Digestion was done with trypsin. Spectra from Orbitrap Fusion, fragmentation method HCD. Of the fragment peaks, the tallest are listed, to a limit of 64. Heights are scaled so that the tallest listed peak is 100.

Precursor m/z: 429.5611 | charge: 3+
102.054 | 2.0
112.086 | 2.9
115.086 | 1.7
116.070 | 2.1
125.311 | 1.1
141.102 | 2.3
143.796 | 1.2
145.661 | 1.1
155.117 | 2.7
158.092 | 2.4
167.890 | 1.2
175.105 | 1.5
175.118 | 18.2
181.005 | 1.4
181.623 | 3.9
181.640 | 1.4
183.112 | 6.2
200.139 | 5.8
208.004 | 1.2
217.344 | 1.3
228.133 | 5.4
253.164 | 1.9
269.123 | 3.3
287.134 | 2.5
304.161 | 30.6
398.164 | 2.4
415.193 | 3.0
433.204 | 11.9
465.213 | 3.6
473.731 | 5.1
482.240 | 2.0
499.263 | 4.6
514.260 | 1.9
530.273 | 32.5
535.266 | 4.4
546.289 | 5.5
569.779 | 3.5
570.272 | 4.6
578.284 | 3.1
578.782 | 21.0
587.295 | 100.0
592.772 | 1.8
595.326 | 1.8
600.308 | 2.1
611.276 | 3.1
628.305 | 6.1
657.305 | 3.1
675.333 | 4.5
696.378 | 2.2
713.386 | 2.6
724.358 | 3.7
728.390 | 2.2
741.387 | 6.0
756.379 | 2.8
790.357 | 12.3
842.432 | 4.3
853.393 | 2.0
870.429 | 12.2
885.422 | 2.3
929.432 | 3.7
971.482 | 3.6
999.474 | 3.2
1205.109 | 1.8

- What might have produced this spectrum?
  INLRDELEER
ID confidence: confident, 99%

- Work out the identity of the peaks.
  imm(E)	102.054
imm(R-NH3)	112.086
y1-NH3	158.092
y1	175.118
a2	200.139
b2	228.133
y2-NH3	287.134
y2	304.161
y3-H2O	415.193
y3	433.204
y7-NH3 2+	465.213
y7 2+	473.731
internal-NLRD	499.263
internal-LRDE	514.260
y8 2+	530.273
y4	546.289
y9-H2O 2+	578.284
y9-NH3 2+	578.782
y9 2+	587.295
b5-NH3	595.326
y5	675.333
b6-NH3	724.358
b6	741.387
y6	790.357
y7-NH3	929.432